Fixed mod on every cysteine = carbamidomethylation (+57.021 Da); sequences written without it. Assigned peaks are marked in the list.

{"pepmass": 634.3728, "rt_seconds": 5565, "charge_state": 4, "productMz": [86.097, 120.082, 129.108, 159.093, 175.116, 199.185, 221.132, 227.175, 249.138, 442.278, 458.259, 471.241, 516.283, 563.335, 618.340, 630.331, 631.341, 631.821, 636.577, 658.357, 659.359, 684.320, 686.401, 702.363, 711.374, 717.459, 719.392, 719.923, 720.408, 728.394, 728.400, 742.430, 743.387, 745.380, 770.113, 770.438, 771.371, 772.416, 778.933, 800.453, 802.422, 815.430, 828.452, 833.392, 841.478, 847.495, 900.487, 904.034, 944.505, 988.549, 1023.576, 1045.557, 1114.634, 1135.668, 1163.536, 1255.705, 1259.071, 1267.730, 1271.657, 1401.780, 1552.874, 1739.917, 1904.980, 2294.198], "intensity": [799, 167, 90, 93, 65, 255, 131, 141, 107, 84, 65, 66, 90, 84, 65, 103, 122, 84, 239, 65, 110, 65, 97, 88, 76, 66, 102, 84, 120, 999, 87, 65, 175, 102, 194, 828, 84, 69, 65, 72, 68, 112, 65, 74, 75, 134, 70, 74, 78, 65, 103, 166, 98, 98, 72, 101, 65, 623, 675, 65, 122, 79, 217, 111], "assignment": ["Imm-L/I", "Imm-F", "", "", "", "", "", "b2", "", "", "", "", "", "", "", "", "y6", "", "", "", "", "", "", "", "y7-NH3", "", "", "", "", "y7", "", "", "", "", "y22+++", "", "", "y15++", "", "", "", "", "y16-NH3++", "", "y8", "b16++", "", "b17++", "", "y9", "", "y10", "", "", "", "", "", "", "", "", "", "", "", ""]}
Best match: ILLVRPAVEAGEKLGFLPGDLAQK (0.90)
Modified residues: none
Chemical formula: C117H196N30O32
Share of listed intensity explained: 32%
Backbone bonds with an ion: 7 of 23
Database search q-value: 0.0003
Neutral mass: 2533.462 Da
Order not shown by the fragments: L3-E9, A10-L14, G19-K24

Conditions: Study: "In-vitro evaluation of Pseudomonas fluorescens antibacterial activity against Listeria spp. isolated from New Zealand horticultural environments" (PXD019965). Sample origin: Pseudomonas fluorescens. Sample conditions: material: cells; medium: BHI broth; time: 24 h growth; extract: whole-cell lysate, tryptic digest. Protein cleavage by trypsin. Instrument: TripleTOF 6600.